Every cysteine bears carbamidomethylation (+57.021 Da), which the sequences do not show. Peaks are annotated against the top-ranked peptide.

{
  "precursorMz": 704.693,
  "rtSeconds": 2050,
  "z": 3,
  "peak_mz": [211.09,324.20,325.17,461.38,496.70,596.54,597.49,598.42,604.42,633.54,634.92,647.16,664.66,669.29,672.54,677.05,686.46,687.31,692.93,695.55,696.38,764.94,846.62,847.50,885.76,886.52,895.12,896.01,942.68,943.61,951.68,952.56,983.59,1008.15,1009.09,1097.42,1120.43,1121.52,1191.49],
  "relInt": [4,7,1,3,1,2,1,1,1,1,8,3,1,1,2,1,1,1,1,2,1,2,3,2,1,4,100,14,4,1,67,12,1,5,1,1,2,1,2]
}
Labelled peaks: {"y10": 1120.43, "y11 +A": 1191.49, "y14^2 +SLH": 764.94, "y15^2 +Y": 846.62, "y16^2 +P": 895.12, "y17^2 +L": 951.68, "y17^3": 634.92, "y18^2 +I": 1008.15, "b2 +PI": 211.09, "b3 +L": 324.20, "b8^2": 461.38, "y10 13C": 1121.52}
Call: PILPYSLHAGSENESEQLK
Probability correct: 0.99
Modifications: none; Chemical formula: C93H146N24O32; Calculated mass: 2111.0535 Da; Matched intensity: 75%; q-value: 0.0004; Residues the ladder does not order: S6-H8, G10-K19

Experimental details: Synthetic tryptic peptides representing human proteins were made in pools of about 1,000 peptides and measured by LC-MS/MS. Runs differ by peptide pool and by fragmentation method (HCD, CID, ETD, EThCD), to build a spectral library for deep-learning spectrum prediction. Experimental condition: run type: standard; material: synthetic tryptic peptide pool. Instrument: Orbitrap Fusion ETD (fragmentation by CID). Low-resolution MS/MS; allow 0.5 m/z on fragment masses. The sample consists of synthetic peptides.